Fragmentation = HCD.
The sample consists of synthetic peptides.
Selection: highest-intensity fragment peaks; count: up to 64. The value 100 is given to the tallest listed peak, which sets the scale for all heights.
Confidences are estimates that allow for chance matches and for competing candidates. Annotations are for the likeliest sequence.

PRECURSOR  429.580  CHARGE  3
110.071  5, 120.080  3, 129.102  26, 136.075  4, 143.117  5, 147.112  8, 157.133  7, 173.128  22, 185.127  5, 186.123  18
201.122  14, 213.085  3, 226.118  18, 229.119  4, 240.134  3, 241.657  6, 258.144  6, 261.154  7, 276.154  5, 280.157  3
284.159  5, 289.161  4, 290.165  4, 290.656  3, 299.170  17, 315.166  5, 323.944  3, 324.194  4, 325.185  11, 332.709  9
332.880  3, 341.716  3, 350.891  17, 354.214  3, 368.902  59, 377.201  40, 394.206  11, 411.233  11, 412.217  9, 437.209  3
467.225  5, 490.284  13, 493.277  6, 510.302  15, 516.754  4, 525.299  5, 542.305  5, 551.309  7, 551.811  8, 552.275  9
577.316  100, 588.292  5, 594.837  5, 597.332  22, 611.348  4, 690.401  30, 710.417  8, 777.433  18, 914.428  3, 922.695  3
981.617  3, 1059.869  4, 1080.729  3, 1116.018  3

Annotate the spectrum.
* 129.10 = y1-H2O
* 147.11 = y1
* 173.13 = internal SI-CO
* 186.12 = b2
* 201.12 = internal SI
* 226.12 = internal PQ
* 258.14 = y2-H2O
* 276.15 = y2
* 280.16 = y5-H2O^2+
* 289.16 = y5^2+
* 290.17 = b6-H2O^2+
* 290.66 = b6-NH3^2+
* 299.17 = b6^2+
* 315.17 = internal QVS
* 325.19 = internal PQV
* 354.21 = internal KPQ
* 377.20 = y3
* 394.21 = b4-NH3
* 411.23 = b4
* 412.22 = internal PQVS
* 490.28 = y4
* 493.28 = b5-NH3
* 510.30 = b5
* 525.30 = internal PQVSI
* 542.31 = y10-H2O^2+
* 551.31 = y10^2+
* 551.81 = y10^2+ isotope
* 577.32 = y5
* 597.33 = b6
* 690.40 = y6
* 710.42 = b7
* 777.43 = y7

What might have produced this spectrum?
GKPQVSISITEK
Posterior probability: 99%

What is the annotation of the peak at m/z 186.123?
The ion at m/z 186.123 is b2, corresponding to the first 2 residues (GK), charge 1+.